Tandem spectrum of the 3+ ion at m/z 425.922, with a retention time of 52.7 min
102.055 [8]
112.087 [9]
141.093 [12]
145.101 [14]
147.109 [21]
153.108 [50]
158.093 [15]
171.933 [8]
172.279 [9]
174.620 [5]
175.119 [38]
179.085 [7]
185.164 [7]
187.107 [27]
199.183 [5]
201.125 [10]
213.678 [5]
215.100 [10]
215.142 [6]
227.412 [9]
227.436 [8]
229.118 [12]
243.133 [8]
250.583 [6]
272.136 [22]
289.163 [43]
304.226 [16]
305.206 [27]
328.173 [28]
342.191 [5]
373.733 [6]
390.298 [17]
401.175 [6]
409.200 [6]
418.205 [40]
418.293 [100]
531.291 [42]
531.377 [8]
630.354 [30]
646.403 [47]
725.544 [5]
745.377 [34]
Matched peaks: y1 at 175.12, y2 at 289.16, y3 at 418.21, y4 at 531.29, y5 at 630.35, y6 at 745.38, b1 at 418.29, b2 at 531.38, b3 at 646.40, y1-NH3 at 158.09, y2-NH3 at 272.14, y3-NH3 at 401.18, a1 at 390.30, int DV-CO at 187.11, int DV at 215.10, int ID at 229.12, int LE at 243.13, immonium E at 102.06, immonium R-NH3 at 112.09
Rank 1: [iTRAQ8plex]-LIDVLENR
Confidence in the match: high, 99%
Formula: C49[13C]7H98N15[15N]O17; Monoisotopic mass: 1274.7501 Da; Explained intensity: 65%; Cleavages seen: 7 of 7; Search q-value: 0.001

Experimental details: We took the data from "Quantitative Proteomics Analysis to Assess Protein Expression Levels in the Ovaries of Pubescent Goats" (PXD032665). Source species: Capra hircus. Conditions of this sample: strain: Anhui white goat; material: ovary; itraq mix: prepubertal and pubertal ovaries. For digestion, trypsin was used. The mass spectrometer was Q Exactive HF.